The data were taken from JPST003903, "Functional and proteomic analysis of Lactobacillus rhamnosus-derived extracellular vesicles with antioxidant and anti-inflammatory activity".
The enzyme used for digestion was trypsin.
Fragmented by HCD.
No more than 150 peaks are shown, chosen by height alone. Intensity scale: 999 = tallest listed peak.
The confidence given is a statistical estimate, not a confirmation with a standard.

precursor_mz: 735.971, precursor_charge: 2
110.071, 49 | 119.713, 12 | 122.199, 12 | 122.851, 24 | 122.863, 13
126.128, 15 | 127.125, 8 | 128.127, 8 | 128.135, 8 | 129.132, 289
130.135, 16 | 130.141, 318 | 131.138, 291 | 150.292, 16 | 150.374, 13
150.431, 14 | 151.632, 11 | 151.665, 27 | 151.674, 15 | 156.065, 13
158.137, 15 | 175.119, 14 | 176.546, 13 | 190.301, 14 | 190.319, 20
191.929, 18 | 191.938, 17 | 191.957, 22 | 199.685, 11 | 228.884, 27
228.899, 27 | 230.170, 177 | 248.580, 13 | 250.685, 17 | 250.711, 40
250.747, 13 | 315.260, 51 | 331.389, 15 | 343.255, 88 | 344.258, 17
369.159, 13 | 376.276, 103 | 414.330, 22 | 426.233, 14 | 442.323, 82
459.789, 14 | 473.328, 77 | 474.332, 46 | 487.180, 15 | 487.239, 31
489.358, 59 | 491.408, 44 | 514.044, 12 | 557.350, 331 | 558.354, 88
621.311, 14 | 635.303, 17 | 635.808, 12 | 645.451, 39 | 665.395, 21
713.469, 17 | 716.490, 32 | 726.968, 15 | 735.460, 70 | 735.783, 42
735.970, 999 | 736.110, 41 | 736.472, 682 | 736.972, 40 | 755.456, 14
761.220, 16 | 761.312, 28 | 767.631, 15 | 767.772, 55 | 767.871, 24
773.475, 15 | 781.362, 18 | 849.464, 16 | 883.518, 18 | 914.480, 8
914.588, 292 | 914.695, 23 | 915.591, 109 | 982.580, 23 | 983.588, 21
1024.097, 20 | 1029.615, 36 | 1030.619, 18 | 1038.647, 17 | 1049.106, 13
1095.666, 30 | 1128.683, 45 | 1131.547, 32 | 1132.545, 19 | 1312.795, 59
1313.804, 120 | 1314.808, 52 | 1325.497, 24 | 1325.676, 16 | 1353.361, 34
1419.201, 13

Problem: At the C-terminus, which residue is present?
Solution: K (lysine).

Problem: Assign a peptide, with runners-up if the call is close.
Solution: [TMT6plex]-LVDPTAGVIK[TMT6plex]
Confidence: secure

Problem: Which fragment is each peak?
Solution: 126.128 [reporter ion] | 127.125 [reporter ion] | 128.127 [reporter ion] | 128.135 [reporter ion] | 129.132 [reporter ion] | 130.135 [reporter ion] | 130.141 [reporter ion] | 131.138 [reporter ion] | 230.170 [whole tag] | 315.260 [a1] | 343.255 [b1] | 344.258 [b1 M+1] | 376.276 [y1] | 414.330 [a2] | 426.233 [int PTAGV] | 442.323 [b2] | 489.358 [y2] | 557.350 [b3] | 558.354 [b3 M+1] | 645.451 [y4] | 716.490 [y5] | 726.968 [parent-H2O++] | 735.970 [parent++] | 736.472 [parent++ M+1] | 736.972 [parent++ M+2] | 755.456 [b5] | 883.518 [b7] | 914.588 [y7] | 915.591 [y7 M+1] | 982.580 [b8] | 983.588 [b8 M+1] | 1029.615 [y8] | 1030.619 [y8 M+1] | 1095.666 [b9] | 1128.683 [y9]

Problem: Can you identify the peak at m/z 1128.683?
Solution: m/z 1128.683 represents y9, namely the last 9 residues (VDPTAGVIK), charge 1+.

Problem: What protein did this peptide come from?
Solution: ABC-type quaternary amine transporter (HWN39_07075, A0A7Y7QFS7), residues 52 to 61 (not unique: other genes encoding it, 2).

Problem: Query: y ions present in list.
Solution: y1, y2, y4, y5, y7, y8 and y9.

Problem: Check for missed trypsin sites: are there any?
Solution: The peptide contains none.